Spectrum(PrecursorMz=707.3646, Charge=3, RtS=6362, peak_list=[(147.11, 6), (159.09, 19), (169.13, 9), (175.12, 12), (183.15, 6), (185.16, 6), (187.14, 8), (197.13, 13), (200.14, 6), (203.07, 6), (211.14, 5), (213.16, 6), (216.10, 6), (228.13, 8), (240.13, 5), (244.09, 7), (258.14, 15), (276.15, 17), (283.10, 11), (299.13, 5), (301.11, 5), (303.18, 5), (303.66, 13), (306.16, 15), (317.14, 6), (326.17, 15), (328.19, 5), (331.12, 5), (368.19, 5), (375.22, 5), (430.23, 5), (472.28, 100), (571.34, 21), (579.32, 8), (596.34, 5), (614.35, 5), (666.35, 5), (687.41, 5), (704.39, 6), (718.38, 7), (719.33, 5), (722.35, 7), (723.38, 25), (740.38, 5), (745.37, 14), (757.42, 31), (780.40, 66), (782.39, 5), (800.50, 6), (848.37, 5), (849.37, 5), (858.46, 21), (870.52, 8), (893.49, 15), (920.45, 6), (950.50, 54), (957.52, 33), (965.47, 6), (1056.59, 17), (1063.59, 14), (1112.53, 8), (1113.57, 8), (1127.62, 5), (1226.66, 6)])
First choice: TTNLALE[Methyl]YSDQLWVPVEK [low, 60%]; alternatively TTNLALEYSD[Methyl]QLWVPVEK [very low, 30%]
Same sequence; the site is what is uncertain.
Organism: Streptococcus mutans
Ions assigned for the leading candidate: {"y1": 147.11, "y2": 276.15, "y3": 375.22, "y4": 472.28, "y5": 571.34, "b3": 317.14, "b4": 430.23, "b6": 614.35, "y2-H2O": 258.14, "y16-H2O^2": 950.50, "b3-H2O": 299.13, "b6-H2O": 596.34, "b7-NH3": 740.38, "int. VP-CO": 169.13, "int. VP": 197.13, "int. NL-CO": 200.14, "int. SD": 203.07, "int. TN": 216.10, "int. NL": 228.13, "int. DQ": 244.09, "int. PVE": 326.17, "int. ALE[Methyl]": 328.19, "int. SDQ": 331.12, "imm. W": 159.09}

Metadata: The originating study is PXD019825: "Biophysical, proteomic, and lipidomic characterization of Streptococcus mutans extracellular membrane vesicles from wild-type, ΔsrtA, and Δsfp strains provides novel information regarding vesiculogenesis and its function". organism=Streptococcus mutans serotype C. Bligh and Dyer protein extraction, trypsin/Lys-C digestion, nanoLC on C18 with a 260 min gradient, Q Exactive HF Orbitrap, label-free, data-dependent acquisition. Conditions of this sample: material: cytoplasmic membrane; medium: Terleckyj defined medium; genotype: wild type. The protease here was trypsin. Instrument of acquisition: Q Exactive HF.